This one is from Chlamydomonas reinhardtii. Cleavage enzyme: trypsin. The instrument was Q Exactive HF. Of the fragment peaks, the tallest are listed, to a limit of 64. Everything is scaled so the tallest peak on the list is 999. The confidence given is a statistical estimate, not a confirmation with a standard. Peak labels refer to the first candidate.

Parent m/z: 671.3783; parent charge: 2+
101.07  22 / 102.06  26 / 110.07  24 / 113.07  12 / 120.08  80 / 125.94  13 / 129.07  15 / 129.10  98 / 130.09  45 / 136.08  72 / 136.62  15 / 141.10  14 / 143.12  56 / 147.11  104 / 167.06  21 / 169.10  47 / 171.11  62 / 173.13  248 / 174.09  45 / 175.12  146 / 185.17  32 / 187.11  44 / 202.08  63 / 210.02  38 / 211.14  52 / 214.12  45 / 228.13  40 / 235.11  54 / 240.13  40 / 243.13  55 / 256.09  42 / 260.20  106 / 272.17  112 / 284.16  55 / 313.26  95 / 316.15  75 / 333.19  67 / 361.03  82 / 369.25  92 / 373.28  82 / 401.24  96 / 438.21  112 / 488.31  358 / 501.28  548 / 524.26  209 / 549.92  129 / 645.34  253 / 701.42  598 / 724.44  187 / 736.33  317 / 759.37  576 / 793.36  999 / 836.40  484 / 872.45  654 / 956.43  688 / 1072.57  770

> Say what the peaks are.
{"y1 +R": 175.12, "y6": 645.34, "y7 +N": 759.37, "y8 +L": 872.45, "y10 +SL": 1072.57, "b2 +AV": 171.11, "a2": 143.12}

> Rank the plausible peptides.
AVVSLLNANDAVR (99%)

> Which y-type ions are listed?
y1, y6, y7, y8 and y10.

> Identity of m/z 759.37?
m/z: 759.37 | Ion: y7 | Description: the last 7 residues (NANDAVR), charge 1+

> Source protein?
UBC core domain-containing protein (CHLRE_12g510300v5, A0A2K3D2N2), residues 713 to 725.

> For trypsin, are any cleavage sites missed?
No.